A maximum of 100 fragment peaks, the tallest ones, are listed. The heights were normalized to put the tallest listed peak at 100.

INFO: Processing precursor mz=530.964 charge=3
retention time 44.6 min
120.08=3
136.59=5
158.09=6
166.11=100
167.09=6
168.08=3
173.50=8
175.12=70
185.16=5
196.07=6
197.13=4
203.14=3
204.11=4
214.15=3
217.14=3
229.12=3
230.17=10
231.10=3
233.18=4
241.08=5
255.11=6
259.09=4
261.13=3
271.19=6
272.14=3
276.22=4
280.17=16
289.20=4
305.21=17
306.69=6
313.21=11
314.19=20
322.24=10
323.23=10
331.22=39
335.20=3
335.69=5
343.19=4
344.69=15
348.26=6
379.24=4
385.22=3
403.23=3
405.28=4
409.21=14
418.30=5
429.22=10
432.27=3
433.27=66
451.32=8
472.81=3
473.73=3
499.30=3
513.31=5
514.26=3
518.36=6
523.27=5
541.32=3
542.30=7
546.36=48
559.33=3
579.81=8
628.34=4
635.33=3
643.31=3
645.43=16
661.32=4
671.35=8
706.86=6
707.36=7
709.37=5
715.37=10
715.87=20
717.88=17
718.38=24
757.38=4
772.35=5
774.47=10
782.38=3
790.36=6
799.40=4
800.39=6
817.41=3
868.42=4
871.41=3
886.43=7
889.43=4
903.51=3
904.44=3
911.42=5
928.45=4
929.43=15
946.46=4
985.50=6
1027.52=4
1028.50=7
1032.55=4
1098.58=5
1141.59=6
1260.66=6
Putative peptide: (tmtpro)-AGLDLEEEVRR (confidence 70%)
Observed mass: 1589.870 Da
Peak assignments: 175.12 y1, 331.22 y2, 166.11 y2^2, 559.33 y4, 280.17 y4^2, 344.69 y5^2, 817.41 y6, 409.21 y6^2, 523.27 y8^2, 579.81 y9^2, 433.27 b2, 546.36 b3, 774.47 b5, 903.51 b6, 1032.55 b7, 1260.66 b9, 158.09 y1-NH3, 313.21 y2-H2O, 314.19 y2-NH3, 541.32 y4-H2O, 542.30 y4-NH3, 671.35 y5-NH3, 335.69 y5-H2O^2, 799.40 y6-H2O, 800.39 y6-NH3, 1027.52 y8-H2O, 1028.50 y8-NH3, 514.26 y8-H2O^2, 1141.59 y9-NH3, 348.26 a1, 405.28 a2, 518.36 a3, 229.12 int LD, 231.10 int EE-CO, 241.08 int EE-H2O, 259.09 int EE, 385.22 int EVR, 305.21 tag ion

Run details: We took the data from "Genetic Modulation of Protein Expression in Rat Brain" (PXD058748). The sample was obtained from Rattus norvegicus. Sample conditions: material: whole brain. Proteins were proteolysed with trypsin. Acquisition details: instrument Orbitrap Fusion, fragmentation HCD.